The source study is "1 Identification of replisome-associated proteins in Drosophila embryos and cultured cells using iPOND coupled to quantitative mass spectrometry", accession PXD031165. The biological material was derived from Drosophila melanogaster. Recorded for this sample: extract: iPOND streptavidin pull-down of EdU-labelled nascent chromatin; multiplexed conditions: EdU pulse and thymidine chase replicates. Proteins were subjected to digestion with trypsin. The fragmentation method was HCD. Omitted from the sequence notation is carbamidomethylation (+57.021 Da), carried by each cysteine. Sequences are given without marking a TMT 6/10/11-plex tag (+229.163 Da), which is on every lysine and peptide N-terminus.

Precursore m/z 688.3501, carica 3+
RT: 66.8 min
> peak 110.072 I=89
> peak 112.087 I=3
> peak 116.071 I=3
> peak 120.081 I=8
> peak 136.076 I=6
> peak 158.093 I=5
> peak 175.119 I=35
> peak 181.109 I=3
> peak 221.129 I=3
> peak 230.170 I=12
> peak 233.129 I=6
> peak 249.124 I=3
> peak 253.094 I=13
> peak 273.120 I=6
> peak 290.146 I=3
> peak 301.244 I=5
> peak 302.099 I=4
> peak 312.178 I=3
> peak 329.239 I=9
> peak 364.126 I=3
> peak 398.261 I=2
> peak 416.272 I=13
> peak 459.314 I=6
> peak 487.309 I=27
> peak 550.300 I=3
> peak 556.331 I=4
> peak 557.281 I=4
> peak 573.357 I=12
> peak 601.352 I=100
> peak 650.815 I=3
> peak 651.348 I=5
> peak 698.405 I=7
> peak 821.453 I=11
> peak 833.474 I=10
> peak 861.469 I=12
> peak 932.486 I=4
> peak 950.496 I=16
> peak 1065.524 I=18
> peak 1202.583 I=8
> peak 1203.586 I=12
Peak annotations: 175.119 y1, 290.146 y2, 550.300 y4, 651.348 y5, 821.453 y7, 950.496 y8, 1065.524 y9, 1202.583 y10, 329.239 b1, 416.272 b2, 487.309 b3, 601.352 b4, 698.405 b5, 861.469 b6, 557.281 b8++, 158.093 y1-NH3, 273.120 y2-NH3, 932.486 y8-H2O, 398.261 b2-H2O, 301.244 a1, 459.314 a3, 573.357 a4, 833.474 a6, 221.129 int. TF-CO, 249.124 int. TF, 253.094 int. HD, 302.099 int. DEG, 110.072 immonium H, 112.087 immonium R-NH3, 120.081 immonium F, 136.076 immonium Y, 230.170 cleaved tag, 1203.586 y10 M+1
Peptide call: VSANPYHDEGLTFIDR
Reliability: very high
Runners-up: none
Molecular formula: C89[13C]4H140N23[15N]O29 | Error: -1.8 ppm | Backbone bonds with an ion: 13 of 15 | Precursor neutral mass: 2062.028 Da